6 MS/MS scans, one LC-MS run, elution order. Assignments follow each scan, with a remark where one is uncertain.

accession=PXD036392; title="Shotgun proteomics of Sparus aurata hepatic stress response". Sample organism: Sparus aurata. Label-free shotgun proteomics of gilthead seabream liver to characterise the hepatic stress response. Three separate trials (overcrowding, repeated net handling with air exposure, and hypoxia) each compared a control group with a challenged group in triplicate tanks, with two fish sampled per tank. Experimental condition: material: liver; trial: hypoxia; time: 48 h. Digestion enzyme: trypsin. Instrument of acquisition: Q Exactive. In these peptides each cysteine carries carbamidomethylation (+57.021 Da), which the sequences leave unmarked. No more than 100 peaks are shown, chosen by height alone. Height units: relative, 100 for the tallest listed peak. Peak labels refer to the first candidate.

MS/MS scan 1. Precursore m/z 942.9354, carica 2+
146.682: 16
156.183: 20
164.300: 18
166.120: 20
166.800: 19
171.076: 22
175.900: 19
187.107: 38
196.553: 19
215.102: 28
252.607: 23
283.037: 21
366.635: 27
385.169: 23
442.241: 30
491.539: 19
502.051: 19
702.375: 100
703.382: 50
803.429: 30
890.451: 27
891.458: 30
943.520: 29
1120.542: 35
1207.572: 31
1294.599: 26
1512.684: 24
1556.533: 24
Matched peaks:
- y7, 702.375
- y8 +T, 803.429
- y9 +S, 890.451
- y11 +TE, 1120.542
- y12 +S, 1207.572
- y13 +S, 1294.599
- b2 +DV, 215.102
- b4-H2O, 385.169
- a2, 187.107
- y7 isotope, 703.382
- y9 isotope, 891.458
What it could be: {"DVTSTSSSTESTPGQSSVK": 0.90}

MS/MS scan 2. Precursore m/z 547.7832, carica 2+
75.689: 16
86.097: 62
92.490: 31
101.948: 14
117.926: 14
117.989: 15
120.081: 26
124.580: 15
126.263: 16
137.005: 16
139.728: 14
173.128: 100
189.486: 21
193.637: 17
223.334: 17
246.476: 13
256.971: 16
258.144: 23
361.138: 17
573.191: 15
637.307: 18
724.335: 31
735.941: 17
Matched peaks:
- y5, 637.307
- y6 +S, 724.335
- b3 +SIG, 258.144
- a2, 173.128
- imm L/I, 86.097
- imm F, 120.081
What it could be: {"SIGLSNFNSR": 0.90}

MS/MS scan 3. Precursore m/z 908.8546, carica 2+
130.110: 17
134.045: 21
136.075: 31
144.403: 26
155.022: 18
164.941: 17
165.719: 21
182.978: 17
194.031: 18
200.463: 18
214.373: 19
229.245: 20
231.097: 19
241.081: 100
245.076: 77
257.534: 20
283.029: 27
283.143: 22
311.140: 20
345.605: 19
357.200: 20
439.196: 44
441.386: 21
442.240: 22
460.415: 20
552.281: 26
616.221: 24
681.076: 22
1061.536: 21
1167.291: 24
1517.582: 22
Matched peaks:
- y1 +D, 134.045
- b2 +YF, 311.140
- b3 +Q, 439.196
- b4 +I, 552.281
- y2-H2O, 245.076
- a2, 283.143
- imm Y, 136.075
What it could be: {"YFQINQDEEEEEED": 0.90}

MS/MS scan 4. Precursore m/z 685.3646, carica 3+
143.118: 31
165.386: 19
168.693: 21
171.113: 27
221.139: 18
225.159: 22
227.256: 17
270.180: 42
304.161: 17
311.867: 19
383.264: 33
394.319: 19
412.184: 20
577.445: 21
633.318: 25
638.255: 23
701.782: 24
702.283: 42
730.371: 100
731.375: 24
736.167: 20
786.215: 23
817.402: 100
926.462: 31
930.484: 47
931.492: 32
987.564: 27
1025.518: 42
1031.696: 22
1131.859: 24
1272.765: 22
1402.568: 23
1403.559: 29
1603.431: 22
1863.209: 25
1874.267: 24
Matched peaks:
- y2 +ER, 304.161
- y5 +SLE, 633.318
- y6 +P, 730.371
- y7 +S, 817.402
- y8 +L, 930.484
- b9, 926.462
- b10 +V, 1025.518
- internal PQDA, 412.184
- y6 isotope, 731.375
- y8 isotope, 931.492
What it could be: {"SKPQDALEGVVLSPSLEER": 0.90}

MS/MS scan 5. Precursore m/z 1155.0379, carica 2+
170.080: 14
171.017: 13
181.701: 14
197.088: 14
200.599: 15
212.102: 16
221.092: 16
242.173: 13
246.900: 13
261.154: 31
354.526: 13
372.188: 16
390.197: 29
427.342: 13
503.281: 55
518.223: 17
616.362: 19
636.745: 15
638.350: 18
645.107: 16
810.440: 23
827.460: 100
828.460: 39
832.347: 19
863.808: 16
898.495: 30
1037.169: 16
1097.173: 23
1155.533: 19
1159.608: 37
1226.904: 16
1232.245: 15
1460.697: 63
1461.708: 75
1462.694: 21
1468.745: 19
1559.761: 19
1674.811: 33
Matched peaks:
- y2 +NK, 261.154
- y3 +E, 390.197
- y4 +L, 503.281
- y5 +I, 616.362
- y7 +PN, 827.460
- y8 +A, 898.495
- y11 +GGF, 1159.608
- y14 +GDE, 1460.697
- y15 +V, 1559.761
- b2 +YG, 221.092
- y3-H2O, 372.188
- y7-NH3, 810.440
- b8-NH3, 832.347
- internal PN, 212.102
- y7 isotope, 828.460
- y14 isotope, 1461.708
What it could be: {"YGQDATNVGDEGGFAPNILENK": 0.90}

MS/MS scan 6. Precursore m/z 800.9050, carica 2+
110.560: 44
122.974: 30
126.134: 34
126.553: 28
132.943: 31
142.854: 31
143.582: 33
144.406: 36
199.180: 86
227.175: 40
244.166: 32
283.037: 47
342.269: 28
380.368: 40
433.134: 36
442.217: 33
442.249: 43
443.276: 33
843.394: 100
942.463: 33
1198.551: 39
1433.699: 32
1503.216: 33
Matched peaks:
- y7, 843.394
- y8 +V, 942.463
- b2 +II, 227.175
- a2, 199.180
What it could be: {"IIIGM(+15.99)DVAASEFYR": 0.60}